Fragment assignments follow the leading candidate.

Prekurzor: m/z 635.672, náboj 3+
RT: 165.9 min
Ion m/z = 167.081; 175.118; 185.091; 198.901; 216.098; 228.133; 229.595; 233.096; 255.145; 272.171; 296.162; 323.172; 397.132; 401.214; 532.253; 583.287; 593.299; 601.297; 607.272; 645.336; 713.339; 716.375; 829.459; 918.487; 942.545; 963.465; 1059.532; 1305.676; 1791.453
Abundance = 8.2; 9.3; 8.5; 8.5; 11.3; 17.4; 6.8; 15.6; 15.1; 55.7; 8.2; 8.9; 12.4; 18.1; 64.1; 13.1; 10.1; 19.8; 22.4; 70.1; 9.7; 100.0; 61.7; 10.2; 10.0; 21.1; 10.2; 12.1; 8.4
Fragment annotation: 175.118 y1 +R; 272.171 y2 +P; 401.214 y3 +E; 532.253 y4 +M; 645.336 y5 +I; 323.172 y5++; 716.375 y6 +A; 829.459 y7 +L; 942.545 y8 +I; 601.297 b5; 963.465 b8 +FSQ; 255.145 y2-NH3; 583.287 b5-H2O; 233.096 a2; 216.098 internal SQ; 228.133 internal LN
Ranked matches:
1. EMLNLFSQILAIMEPR [near certain]
PTMs: none | Intensity explained: 79% | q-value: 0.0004 | Neutral mass: 1903.994 Da | Order taken from the database: E1-L5, F6-Q8

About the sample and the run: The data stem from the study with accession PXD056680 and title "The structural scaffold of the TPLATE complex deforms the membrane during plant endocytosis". Derived from Arabidopsis thaliana. The proteins were cleaved with trypsin.